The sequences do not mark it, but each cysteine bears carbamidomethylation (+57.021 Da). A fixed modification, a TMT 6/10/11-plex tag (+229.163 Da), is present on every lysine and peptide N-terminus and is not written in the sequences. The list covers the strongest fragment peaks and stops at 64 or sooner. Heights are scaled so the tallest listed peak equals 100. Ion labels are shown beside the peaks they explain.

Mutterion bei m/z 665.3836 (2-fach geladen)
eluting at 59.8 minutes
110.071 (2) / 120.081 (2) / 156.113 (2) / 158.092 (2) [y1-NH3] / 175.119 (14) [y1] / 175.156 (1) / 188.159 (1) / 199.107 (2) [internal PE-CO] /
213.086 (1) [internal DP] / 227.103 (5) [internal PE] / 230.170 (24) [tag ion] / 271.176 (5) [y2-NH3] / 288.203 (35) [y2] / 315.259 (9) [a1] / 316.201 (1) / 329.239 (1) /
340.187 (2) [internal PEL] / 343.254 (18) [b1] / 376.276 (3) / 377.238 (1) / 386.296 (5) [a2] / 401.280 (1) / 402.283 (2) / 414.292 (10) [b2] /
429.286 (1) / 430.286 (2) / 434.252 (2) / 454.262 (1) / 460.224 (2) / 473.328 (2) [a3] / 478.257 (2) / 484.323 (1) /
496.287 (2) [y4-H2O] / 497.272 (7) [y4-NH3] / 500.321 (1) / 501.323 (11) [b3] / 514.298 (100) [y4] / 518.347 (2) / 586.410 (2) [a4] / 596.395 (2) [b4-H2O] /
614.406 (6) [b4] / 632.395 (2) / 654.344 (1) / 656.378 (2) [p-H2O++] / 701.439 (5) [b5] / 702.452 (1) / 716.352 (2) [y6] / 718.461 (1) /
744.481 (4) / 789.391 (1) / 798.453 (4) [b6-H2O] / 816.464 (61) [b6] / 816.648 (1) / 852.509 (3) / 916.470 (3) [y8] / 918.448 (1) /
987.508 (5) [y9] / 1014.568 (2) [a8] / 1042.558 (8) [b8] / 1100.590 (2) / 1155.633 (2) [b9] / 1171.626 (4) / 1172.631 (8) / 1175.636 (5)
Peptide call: LASLSDPELR [99%]
Modifications: only the fixed ones; Elemental formula: C55[13C]4H101N14[15N]O19; Calculated monoisotopic mass: 1328.7503 Da; Precursor mass error: +1.8 ppm; Backbone bonds with an ion: 8 of 9; Measured neutral mass: 1328.753 Da

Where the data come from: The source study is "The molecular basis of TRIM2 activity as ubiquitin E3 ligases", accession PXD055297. The study's record names Homo sapiens and Mus musculus. Conditions of this sample: method: TMT isobaric labelling, high pH reversed-phase fractionation, nanoLC-MS/MS DDA; fraction: fraction 11. Digestion enzyme: trypsin. Fragmentation used: HCD.